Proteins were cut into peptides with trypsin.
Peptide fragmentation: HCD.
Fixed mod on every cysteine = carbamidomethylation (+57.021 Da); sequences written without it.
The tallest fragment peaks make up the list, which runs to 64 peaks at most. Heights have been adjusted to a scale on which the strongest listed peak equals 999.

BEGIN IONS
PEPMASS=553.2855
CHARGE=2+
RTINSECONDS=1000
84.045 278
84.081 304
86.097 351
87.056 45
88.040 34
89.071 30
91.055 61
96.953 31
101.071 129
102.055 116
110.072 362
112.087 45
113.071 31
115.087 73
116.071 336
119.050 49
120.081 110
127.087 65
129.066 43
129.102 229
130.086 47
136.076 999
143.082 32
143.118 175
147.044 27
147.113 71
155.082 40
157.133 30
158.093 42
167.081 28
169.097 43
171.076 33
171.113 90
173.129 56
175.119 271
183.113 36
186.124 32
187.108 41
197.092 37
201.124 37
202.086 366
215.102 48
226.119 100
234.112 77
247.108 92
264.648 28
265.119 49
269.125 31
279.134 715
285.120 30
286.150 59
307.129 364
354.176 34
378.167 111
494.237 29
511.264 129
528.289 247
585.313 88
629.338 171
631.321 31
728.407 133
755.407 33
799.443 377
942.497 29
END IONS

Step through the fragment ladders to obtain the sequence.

The uncharged mass of the precursor at m/z 553.2855 (2+) is 1104.556 Da.

Reading the y ions from the C-terminus, with water plus a proton (19.018) as the start:
y1 175.119: +156.101 = R
y(n) 528.289: +353.170 = a gap of unknown composition
y(n) 629.338: +101.049 = T
y(n) 728.407: +99.069 = V
y(n) 799.443: +71.036 = A
y(n) 942.497: +143.054 = E(+14.02)
Interval from the last y ion to the full peptide (MH+): 163.07 = Y

The b ions, taken from the N-terminus, build up from a proton (1.007):
b(n) 307.129: +306.122 = a gap of unknown composition
b(n) 378.167: +71.038 = A

Together the steps give YE[Methyl]AVT[353.170 Da]R, with each open stretch written as its mass.

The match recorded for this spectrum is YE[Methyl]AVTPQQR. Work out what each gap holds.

PQQ weighs 353.170, for the gap of 353.170.
Total: 1104.556 Da calculated, 1104.556 Da from the precursor.

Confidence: fairly confident
Matched peaks: 84.045 = immonium Q-NH3, 101.071 = immonium Q, 112.087 = immonium R-NH3, 136.076 = immonium Y, 143.118 = int(AV-CO), 158.093 = y1-NH3+, 171.113 = int(AV), 173.129 = int(VT-CO), 175.119 = y1+, 183.113 = int(VT-H2O), 187.108 = int(E[Methyl]A-CO), 197.092 = int(E[Methyl]A-H2O), 201.124 = int(VT), 215.102 = int(E[Methyl]A), 226.119 = int(PQ), 264.648 = y4++, 279.134 = a2+, 286.150 = y2-NH3+, 307.129 = b2+, 354.176 = int(PQQ), 378.167 = b3+, 511.264 = y4-NH3+, 528.289 = y4+, 629.338 = y5+, 728.407 = y6+, 799.443 = y7+, 942.497 = y8+